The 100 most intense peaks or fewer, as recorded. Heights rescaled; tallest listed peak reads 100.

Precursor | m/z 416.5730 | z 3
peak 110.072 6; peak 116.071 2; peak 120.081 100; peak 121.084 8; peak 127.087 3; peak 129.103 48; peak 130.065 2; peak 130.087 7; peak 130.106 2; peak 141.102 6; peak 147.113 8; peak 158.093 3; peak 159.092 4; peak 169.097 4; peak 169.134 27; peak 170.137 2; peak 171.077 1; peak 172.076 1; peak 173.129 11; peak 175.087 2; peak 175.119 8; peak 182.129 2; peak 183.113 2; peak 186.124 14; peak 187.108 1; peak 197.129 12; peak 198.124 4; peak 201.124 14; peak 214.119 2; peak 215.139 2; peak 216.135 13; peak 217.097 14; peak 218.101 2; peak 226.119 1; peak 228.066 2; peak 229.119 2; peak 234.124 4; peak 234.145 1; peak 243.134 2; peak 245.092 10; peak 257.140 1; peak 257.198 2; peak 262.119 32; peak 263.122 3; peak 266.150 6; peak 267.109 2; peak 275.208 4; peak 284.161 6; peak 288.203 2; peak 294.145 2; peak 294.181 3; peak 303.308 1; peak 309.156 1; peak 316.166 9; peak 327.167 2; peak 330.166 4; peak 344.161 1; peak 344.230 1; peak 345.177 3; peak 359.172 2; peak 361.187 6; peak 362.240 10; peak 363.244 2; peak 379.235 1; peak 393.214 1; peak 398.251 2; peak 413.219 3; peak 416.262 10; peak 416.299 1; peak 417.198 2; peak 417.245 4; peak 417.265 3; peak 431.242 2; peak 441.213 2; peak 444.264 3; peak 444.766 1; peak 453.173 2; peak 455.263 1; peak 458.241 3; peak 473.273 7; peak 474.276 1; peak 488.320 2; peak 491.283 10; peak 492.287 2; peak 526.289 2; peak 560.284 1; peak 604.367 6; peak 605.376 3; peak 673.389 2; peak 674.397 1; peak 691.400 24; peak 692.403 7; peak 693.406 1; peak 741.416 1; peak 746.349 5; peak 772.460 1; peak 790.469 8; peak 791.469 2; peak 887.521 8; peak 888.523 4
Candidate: FNVPVSLESKK
Assignment confidence: near certain, 99%
Molecular formula: C57H94N14O17
Intensity explained: 79%
Bonds covered: 9 of 10
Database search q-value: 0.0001
Protein's organism: Mus musculus
Observed mass: 1246.697 Da
Order taken from the database: F1-N2
Interpreted peaks: 147.113 y1, 275.208 y2, 362.240 y3, 491.283 y4, 604.367 y5, 691.400 y6, 790.469 y7, 887.521 y8, 444.264 y8++, 262.119 b2, 361.187 b3, 458.241 b4, 129.103 y1-H2O, 130.087 y1-NH3, 257.198 y2-H2O, 344.230 y3-H2O, 473.273 y4-H2O, 673.389 y6-H2O, 772.460 y7-H2O, 245.092 b2-NH3, 344.161 b3-NH3, 441.213 b4-NH3, 234.124 a2, 169.097 internal VS-H2O, 169.134 internal VP-CO, 173.129 internal SL-CO, 183.113 internal SL-H2O, 186.124 internal NV-CO, 187.108 internal VS, 197.129 internal VP, 198.124 internal SK-H2O, 201.124 internal SL, 214.119 internal NV, 215.139 internal LE-CO, 216.135 internal SK, 243.134 internal LE, 266.150 internal PVS-H2O, 284.161 internal PVS, 327.167 internal ESK-H2O, 330.166 internal SLE, 345.177 internal ESK, 417.198 internal SLES, 526.289 internal PVSLE, 120.081 imm(F), 121.084 imm(F) isotope, 130.106 y1-H2O isotope, 170.137 internal VP-CO isotope, 263.122 b2 isotope, 363.244 y3 isotope, 444.766 y8++ isotope, 474.276 y4-H2O isotope, 492.287 y4 isotope, 605.376 y5 isotope, 692.403 y6 isotope, 693.406 y6 2nd isotope, 791.469 y7 isotope, 888.523 y8 isotope

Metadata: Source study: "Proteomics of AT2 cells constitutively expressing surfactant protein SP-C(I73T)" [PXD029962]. Origin (species): Mus musculus. Experimental condition: strain: C57BL/6J; material: isolated lung alveolar type 2 cells; genotype: wild type (WT/CreERT). Protease: trypsin. Tandem mass spectra were obtained on Q Exactive HF by means of HCD fragmentation.